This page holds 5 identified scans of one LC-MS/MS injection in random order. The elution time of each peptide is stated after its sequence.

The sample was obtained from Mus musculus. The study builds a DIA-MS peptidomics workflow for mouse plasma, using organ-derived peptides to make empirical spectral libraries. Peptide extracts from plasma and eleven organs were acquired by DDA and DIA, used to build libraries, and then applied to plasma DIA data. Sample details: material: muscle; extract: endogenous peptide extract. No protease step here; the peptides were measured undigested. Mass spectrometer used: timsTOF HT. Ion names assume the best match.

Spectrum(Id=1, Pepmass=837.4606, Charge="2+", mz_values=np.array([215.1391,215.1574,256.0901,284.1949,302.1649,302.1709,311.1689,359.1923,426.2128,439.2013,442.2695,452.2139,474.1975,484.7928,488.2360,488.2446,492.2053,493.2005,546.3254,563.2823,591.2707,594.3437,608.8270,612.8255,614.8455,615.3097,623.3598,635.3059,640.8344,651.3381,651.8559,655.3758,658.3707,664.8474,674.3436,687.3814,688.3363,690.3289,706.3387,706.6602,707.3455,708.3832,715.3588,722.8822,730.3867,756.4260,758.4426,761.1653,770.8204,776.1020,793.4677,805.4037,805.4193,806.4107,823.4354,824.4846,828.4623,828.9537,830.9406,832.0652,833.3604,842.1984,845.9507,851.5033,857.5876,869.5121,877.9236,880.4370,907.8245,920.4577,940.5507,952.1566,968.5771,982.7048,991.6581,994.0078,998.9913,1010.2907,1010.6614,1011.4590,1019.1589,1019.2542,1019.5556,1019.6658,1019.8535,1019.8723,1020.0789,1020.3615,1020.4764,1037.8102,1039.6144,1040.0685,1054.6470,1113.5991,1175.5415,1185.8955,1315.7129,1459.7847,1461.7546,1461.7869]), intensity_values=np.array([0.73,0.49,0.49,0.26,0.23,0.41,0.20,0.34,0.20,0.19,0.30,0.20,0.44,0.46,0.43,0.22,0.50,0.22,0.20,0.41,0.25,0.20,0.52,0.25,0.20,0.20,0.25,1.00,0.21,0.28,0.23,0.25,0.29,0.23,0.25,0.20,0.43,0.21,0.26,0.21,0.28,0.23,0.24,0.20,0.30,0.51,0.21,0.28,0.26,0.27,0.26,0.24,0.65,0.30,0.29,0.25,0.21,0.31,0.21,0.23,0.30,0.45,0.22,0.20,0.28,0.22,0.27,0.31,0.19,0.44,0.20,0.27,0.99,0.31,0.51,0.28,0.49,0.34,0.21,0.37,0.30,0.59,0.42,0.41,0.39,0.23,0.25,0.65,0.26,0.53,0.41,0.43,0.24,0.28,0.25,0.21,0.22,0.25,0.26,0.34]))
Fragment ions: 215.1391 y2; 284.1949 int. IVA; 302.1709 y3; 311.1689 b3-H2O; 359.1923 y4; 442.2695 b4; 484.7928 b10 2+; 488.2360 y5; 635.3059 y6; 658.3707 b13 2+; 688.3363 y7-H2O; 706.3387 y7; 730.3867 b15 2+; 756.4260 b8; 805.4037 y8; 828.4623 precursor-H2O 2+; 828.9537 precursor-NH3 2+; 851.5033 b9-H2O; 869.5121 b9; 968.5771 b10; 1039.6144 b11; 1315.7129 b13; 1459.7847 b15
Interpretation: AEKLGGSLIVAFEGSPV, firm, 99%
Elution time: 42.1 minutes

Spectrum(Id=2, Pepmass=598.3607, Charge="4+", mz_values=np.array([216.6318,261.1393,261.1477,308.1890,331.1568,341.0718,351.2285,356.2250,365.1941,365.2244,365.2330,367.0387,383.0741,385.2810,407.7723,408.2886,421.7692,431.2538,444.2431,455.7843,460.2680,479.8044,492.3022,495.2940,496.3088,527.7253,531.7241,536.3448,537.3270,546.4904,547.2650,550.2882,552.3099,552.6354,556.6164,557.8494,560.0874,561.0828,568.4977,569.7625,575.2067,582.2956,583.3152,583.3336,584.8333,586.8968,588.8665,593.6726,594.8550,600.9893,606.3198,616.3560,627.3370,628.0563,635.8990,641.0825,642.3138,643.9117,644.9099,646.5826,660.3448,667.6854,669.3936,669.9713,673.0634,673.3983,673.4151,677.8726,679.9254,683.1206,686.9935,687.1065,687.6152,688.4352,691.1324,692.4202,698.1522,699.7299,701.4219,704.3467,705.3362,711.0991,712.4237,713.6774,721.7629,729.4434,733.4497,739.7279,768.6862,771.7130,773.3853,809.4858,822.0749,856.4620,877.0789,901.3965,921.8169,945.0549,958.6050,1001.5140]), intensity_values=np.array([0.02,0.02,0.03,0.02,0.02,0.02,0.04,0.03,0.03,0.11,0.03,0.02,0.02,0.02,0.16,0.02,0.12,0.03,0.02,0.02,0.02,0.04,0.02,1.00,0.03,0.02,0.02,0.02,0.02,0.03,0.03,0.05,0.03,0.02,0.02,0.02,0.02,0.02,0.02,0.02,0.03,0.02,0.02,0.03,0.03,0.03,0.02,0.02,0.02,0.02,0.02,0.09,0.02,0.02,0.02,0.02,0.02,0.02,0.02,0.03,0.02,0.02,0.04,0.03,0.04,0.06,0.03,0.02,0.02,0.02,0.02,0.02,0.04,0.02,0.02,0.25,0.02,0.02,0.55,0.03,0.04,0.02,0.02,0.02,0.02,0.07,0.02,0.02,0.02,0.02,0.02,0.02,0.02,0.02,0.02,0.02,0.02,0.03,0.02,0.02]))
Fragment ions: 261.1477 y2; 356.2250 y3-H2O; 365.1941 b4; 479.8044 b9 2+; 492.3022 int. VHVR; 495.2940 y8 2+; 536.3448 b10 2+; 616.3560 int. PRFSK; 643.9117 b12 2+; 669.3936 int. PKLSKD; 673.0634 b18 3+; 673.3983 b18 3+ 13C; 692.4202 b13-H2O 2+; 701.4219 b13 2+; 721.7629 y18 3+; 729.4434 int. PRFSKI; 733.4497 b7; 945.0549 b17 2+; 958.6050 b9
Interpretation: AGVHVRIPKLSKDPRFSKILE, firm, 99%
Elution time: 27.0 minutes

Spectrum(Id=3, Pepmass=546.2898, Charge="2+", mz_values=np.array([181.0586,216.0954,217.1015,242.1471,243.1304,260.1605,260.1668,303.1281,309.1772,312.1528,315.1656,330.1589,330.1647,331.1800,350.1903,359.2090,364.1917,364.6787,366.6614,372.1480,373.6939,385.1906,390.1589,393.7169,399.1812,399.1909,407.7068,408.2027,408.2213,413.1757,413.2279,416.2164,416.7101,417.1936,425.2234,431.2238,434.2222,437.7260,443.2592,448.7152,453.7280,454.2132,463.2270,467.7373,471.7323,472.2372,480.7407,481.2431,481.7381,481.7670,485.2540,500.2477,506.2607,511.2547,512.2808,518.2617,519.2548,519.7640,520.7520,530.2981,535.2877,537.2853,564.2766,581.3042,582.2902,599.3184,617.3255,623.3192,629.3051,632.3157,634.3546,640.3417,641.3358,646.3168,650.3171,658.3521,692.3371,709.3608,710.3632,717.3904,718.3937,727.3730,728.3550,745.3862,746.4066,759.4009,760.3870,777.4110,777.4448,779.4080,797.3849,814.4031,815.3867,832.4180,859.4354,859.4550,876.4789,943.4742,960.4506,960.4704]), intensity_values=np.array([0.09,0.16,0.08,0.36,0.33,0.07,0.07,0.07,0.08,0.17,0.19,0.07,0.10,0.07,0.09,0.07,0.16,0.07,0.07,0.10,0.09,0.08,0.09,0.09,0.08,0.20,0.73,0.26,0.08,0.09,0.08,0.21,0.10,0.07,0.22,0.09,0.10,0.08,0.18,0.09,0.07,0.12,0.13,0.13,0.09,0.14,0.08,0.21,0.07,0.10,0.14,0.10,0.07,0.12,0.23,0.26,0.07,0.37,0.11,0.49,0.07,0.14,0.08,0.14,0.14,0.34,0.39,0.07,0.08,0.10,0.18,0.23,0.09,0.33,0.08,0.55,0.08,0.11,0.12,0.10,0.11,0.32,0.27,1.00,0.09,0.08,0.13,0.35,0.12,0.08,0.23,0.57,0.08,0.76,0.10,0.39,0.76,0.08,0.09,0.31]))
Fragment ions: 216.0954 b2; 243.1304 y2-NH3; 260.1605 y2; 303.1281 int. SQS; 315.1656 b3; 330.1647 y3-NH3; 364.1917 b7-H2O 2+; 364.6787 b7-NH3 2+; 390.1589 int. SQSS; 407.7068 b8-H2O 2+; 408.2027 b8-NH3 2+; 416.2164 y4-H2O; 416.7101 b8 2+; 417.1936 y4-NH3; 431.2238 int. KSQS; 434.2222 y4; 443.2592 b4; 471.7323 b9-H2O 2+; 480.7407 b9 2+; 512.2808 b5-H2O; 530.2981 b5; 537.2853 precursor-H2O 2+; 640.3417 b6-H2O; 641.3358 b6-NH3; 658.3521 b6; 717.3904 a7; 727.3730 b7-H2O; 728.3550 b7-NH3; 745.3862 b7; 759.4009 y7-H2O; 760.3870 y7-NH3; 777.4110 y7; 814.4031 b8-H2O; 815.3867 b8-NH3; 832.4180 b8; 859.4550 y8-NH3; 876.4789 y8; 960.4704 b9
Interpretation: SQVKSQSSQL, firm, 99%
Elution time: 6.6 minutes

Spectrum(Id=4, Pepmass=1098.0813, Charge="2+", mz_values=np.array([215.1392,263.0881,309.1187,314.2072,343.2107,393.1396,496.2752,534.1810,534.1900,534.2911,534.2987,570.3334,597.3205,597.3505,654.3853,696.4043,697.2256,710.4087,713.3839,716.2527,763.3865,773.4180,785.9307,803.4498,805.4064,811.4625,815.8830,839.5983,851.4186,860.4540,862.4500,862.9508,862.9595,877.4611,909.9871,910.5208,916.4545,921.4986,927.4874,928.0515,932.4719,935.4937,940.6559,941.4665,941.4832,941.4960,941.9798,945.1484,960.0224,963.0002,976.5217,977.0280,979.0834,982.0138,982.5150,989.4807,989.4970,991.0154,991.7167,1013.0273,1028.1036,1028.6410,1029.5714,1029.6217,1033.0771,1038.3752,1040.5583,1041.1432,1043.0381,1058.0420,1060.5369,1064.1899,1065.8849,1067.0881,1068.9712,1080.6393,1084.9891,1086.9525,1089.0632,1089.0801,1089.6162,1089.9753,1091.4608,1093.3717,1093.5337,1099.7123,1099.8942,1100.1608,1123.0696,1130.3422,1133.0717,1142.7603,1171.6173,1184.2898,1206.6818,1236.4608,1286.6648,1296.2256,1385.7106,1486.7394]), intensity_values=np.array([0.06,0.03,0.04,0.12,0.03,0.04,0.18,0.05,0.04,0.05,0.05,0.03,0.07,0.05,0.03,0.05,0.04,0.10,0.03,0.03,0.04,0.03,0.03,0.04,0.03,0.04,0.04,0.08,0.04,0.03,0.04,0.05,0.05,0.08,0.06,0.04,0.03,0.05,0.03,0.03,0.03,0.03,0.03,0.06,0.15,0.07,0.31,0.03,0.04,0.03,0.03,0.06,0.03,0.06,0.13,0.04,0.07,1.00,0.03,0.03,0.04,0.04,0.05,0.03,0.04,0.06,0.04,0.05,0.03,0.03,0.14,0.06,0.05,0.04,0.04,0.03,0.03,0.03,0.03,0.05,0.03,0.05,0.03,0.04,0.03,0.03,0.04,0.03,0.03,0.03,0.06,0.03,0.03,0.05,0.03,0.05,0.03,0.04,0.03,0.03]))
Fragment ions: 215.1392 y2; 314.2072 y3; 534.2911 b4; 710.4087 y7; 763.3865 b14-NH3 2+; 811.4625 y8; 860.4540 b7; 910.5208 y9; 932.4719 b17-H2O 2+; 941.4832 b17 2+; 941.9798 b17 2+ 13C; 960.0224 y18 2+; 982.0138 b18-H2O 2+; 982.5150 b18-NH3 2+; 989.4970 b8; 991.0154 b18 2+; 1060.5369 b9; 1089.0801 precursor-H2O 2+; 1206.6818 y12
Interpretation: IYEKPQTEAPQVTGPIEVPV, firm, 99%
Elution time: 35.8 minutes

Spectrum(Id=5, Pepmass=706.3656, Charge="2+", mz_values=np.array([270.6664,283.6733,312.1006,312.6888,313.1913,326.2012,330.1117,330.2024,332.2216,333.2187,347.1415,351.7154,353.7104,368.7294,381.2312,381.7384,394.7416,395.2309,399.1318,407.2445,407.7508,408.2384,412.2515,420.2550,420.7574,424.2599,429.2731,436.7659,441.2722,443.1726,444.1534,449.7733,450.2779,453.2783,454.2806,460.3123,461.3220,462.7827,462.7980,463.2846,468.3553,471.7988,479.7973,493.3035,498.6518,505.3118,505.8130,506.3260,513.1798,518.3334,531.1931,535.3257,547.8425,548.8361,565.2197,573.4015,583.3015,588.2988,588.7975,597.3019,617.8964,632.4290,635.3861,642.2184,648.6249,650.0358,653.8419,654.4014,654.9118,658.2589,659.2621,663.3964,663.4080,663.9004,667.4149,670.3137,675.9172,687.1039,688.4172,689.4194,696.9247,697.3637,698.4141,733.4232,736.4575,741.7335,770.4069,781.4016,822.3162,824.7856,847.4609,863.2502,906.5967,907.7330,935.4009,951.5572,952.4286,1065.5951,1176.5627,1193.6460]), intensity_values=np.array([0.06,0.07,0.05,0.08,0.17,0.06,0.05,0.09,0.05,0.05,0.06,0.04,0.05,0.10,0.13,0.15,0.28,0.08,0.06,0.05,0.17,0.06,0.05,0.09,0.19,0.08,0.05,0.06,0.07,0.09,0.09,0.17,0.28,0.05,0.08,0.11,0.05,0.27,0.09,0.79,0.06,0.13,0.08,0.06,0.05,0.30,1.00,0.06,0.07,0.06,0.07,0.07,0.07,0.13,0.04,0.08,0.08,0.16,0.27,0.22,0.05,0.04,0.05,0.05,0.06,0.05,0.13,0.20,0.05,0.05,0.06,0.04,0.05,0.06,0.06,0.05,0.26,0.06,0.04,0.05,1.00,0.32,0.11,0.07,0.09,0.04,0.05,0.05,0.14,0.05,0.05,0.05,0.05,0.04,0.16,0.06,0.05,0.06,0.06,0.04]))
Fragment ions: 330.1117 b3-NH3; 332.2216 y3; 347.1415 b3; 368.7294 y6 2+; 443.1726 b4-H2O; 444.1534 b4-NH3; 460.3123 y4; 468.3553 int. LKLL; 518.3334 int. YLKL; 531.1931 b5-NH3; 573.4015 y5; 588.2988 b10-H2O 2+; 588.7975 b10-NH3 2+; 597.3019 b10 2+; 653.8419 b11 2+; 658.2589 b6-H2O; 697.3637 precursor-H2O 2+; 736.4575 y6; 822.3162 b7-NH3; 935.4009 b8-NH3; 951.5572 y8; 952.4286 b8; 1065.5951 y9; 1176.5627 b10-NH3
Interpretation: QSMNSQYLKLLS, firm, 99%
Elution time: 32.3 minutes